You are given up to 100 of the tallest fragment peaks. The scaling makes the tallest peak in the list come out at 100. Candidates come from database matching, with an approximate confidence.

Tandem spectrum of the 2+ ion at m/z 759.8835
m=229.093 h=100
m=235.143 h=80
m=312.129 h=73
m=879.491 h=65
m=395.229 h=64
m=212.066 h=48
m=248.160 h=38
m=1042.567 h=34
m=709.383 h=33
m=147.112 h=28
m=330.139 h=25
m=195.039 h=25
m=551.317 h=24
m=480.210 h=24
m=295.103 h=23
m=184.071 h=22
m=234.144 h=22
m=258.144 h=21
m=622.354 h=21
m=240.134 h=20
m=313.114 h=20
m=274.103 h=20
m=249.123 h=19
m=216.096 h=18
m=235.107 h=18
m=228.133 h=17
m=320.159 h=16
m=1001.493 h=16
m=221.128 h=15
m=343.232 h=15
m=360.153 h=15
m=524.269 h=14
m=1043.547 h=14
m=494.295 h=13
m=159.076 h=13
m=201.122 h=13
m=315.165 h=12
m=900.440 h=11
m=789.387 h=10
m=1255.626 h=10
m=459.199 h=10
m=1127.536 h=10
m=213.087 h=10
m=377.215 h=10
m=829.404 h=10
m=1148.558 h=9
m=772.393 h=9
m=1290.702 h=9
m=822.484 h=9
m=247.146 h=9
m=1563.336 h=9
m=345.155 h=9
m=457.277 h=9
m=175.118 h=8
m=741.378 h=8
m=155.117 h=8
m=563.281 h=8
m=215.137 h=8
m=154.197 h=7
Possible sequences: {"NNTFYGLSAGVFTK": "99%"}
Calculated monoisotopic mass: 1517.7514 Da | Precursor mass error: +0.7 ppm | Intensity explained: 61% | From protein: Aldehyde dehydrogenase 1A1 (ALDH1A1, P00352) | Location: 422-435 | Species: Homo sapiens | Residues whose order the peaks leave open: G6-L7
Ion assignments:
147.11  y1
159.08  int(SA)
201.12  int(LS)
212.07  b2-17
216.10  int(NT)
221.13  int(TF-28)
228.13  int(AGV)
229.09  b2
240.13  int(GLS-18)
247.15  int(VF)
248.16  y2
249.12  int(TF)
258.14  int(GLS)
312.13  b3-18
313.11  b3-17
315.17  int(SAGV)
330.14  b3
377.22  y3-18
395.23  y3
459.20  b4-18
494.30  y4
551.32  y5
622.35  y6
709.38  y7
879.49  y9
1042.57  y10

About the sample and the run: The sample derives from Homo sapiens. The sample: material: cells; extract: streptavidin pull-down of biotinylated proteins. Protease used: trypsin. Run on Q Exactive HF. Fragment peaks have been charge-reduced to 1+ wherever their charge could be determined.